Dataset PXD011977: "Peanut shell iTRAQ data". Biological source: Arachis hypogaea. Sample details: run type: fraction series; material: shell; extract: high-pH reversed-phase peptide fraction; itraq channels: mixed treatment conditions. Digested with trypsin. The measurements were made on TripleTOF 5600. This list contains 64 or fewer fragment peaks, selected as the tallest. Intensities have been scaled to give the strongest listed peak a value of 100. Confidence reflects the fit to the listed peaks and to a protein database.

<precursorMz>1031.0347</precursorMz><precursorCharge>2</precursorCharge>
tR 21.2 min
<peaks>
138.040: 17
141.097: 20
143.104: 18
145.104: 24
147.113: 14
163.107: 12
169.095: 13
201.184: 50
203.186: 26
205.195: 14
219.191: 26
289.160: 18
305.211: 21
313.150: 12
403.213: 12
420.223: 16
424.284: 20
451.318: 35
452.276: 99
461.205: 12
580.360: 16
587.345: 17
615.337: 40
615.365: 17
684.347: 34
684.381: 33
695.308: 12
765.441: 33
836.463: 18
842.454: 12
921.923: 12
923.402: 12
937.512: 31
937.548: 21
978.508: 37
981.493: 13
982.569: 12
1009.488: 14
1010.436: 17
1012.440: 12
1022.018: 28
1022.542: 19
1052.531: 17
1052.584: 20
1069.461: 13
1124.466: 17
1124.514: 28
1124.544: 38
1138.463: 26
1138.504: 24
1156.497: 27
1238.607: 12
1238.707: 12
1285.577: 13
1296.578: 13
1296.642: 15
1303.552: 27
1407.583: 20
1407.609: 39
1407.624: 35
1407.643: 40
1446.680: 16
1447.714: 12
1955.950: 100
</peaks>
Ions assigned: 451.318 (y1); 1022.018 (parent-18^2); 1124.514 (b7); 305.211 (intact tag); 937.548 (y5); 1052.584 (y6); 1296.642 (y8); 1009.488 (b6); 981.493 (a6)
Rank 1: [+304.2054]-SMIEEN[+0.9840]DINQMK[+304.2054] - 15%; or [+304.2054]-SMIEEN[+0.9840]DLNQMK[+304.2054] - 15%